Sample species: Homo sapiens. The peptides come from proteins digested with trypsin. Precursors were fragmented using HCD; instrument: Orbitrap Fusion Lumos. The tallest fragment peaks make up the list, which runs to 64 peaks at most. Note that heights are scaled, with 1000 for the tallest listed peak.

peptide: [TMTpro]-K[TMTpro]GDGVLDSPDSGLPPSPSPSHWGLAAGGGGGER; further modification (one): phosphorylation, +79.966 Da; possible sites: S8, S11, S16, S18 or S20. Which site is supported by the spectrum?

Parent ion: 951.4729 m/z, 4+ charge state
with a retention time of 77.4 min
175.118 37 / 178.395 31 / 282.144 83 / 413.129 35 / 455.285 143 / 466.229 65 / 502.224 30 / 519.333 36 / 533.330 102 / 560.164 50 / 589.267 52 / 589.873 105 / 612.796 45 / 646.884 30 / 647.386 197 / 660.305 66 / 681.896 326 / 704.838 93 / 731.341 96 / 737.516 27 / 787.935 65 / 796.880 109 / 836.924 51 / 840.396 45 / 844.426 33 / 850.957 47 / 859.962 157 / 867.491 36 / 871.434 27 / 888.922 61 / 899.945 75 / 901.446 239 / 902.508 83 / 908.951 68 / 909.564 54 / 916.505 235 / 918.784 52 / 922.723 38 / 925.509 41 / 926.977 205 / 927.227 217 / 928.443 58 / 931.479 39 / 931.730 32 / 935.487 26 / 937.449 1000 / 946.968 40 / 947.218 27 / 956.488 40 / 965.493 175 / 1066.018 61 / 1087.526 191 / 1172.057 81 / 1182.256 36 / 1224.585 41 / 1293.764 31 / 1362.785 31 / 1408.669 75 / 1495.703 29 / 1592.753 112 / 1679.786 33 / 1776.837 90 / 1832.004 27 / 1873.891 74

The modification sits at S8, so the peptide is [TMTpro]-K[TMTpro]GDGVLDS[Phospho]PDSGLPPSPSPSHWGLAAGGGGGER. Supporting ion data: b10^2 at 836.924, y23^2 at 1066.018 and y25^2 at 1172.057. Fit: S8, not S11. There is a fit between y20^2 at 937.449, b13^2 at 965.493 and y19 at 1776.837 and S8, and none between y20^2 at 937.449, b13^2 at 965.493 and y19 at 1776.837 and S16. S8, not S18, is consistent with y20^2 at 937.449, b13^2 at 965.493 and y17 at 1592.753.

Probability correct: 99%
What each peak is: 937.449 (y20^2), 681.896 (b8-H3PO4^2), 901.446 (y11), 916.505 (b13-H3PO4^2), 927.227 (p-H3PO4^4 13C), 926.977 (p-H3PO4^4), 647.386 (b7^2), 1087.526 (y12), 965.493 (b13^2), 859.962 (b12-H3PO4^2), 455.285 (b3^2), 1592.753 (y17), 796.880 (y17^2), 589.873 (b6^2), 533.330 (b5^2), 731.341 (y9), 704.838 (y15^2), 1776.837 (y19), 282.144 (int(PPS)), 1172.057 (y25^2), 1408.669 (y15), 899.945 (b12-H2O^2), 1873.891 (y20), 908.951 (b12^2), 660.305 (y8), 787.935 (b10-H3PO4^2), 466.229 (int(PPSPS)), 1066.018 (y23^2), 888.922 (y19^2), 928.443 (y20-H2O^2), 909.564 (b3), 589.267 (y7), 836.924 (b10^2), 612.796 (y13^2), 840.396 (y18^2), 1224.585 (y13), 956.488 (b13-H2O^2), 946.968 (p-H2O^4), 175.118 (y1), 1679.786 (y18), 844.426 (y10), 1362.785 (b8-H3PO4), 1293.764 (b7), 1495.703 (y16), 1832.004 (b13-H3PO4), 947.218 (p-NH3^4), 871.434 (b11-H2O^2), 737.516 (b1)